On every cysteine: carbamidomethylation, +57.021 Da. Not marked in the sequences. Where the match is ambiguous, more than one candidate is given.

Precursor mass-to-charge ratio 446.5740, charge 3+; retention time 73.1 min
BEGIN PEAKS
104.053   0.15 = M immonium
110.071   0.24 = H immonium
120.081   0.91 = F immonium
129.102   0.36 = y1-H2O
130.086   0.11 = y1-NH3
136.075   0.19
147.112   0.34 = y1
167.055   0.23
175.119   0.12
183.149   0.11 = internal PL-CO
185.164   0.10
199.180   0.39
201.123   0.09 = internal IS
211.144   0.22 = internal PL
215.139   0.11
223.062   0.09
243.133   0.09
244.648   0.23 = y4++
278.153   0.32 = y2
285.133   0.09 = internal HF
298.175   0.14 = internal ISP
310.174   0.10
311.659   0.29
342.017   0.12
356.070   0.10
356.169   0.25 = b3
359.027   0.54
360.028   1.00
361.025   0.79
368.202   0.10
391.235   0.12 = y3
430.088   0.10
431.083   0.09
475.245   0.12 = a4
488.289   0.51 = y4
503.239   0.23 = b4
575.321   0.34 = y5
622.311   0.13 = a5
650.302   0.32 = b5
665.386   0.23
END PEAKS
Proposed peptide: FAHFFISPLMK
Certainty: almost certain, 99%
Formula: C67H96N14O13S
Calculated monoisotopic mass: 1336.7002 Da
Error: -0.0 ppm
Intensity explained: 53%
Backbone bonds with an ion: 8 of 10
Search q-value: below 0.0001
Protein: Fork-head domain-containing protein (A0A7M7T6Q7)
Neutral mass: 1336.700 Da
Order not fixed by the main ion series: F1-H3

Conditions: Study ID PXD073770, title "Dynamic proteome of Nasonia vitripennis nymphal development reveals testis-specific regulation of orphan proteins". The biological material was derived from Nasonia vitripennis. Peptides were produced with trypsin as the protease. These spectra were measured on Q Exactive HF.